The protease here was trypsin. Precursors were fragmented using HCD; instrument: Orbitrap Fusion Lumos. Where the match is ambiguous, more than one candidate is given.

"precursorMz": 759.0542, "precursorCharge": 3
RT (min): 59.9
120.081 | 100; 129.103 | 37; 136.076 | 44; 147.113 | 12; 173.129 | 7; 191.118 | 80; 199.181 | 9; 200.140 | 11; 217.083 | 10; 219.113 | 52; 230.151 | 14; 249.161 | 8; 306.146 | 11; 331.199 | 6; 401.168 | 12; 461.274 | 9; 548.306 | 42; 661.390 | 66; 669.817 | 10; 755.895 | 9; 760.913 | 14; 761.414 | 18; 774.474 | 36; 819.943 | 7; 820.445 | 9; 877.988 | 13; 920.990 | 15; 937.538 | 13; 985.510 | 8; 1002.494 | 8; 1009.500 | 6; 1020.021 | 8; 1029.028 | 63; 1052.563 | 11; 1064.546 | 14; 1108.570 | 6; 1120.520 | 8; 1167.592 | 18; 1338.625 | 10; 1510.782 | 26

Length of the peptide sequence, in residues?
20 residues.

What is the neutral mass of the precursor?
Using (m/z − 1.00728) × 3, the mass is 2274.141 Da.

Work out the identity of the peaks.
147.113 [y1 +K], 461.274 [y4 +NTV], 548.306 [y5 +S], 661.390 [y6 +L], 331.199 [y6^2], 774.474 [y7 +L], 937.538 [y8 +Y], 1052.563 [y9 +D], 1167.592 [y10 +D], 1510.782 [y13 +PFV], 755.895 [y13^2], 819.943 [y14^2 +K], 920.990 [y16^2 +TT], 985.510 [y17^2 +E], 1029.028 [y18^2 +S], 1064.546 [y19^2 +A], 219.113 [b2 +FA], 306.146 [b3 +S], 1009.500 [b9], 1108.570 [b10 +V], 1338.625 [b12 +DD], 669.817 [b12^2], 129.103 [y1-H2O], 1020.021 [y18-H2O^2], 191.118 [a2], 217.083 [internal SE], 230.151 [internal TK], 120.081 [immonium F], 136.076 [immonium Y], 820.445 [y14^2 iso1]

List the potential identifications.
FASETTKPFVDDYLLSNTVK
Estimated confidence: confident
Alternatives: none

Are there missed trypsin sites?
None present.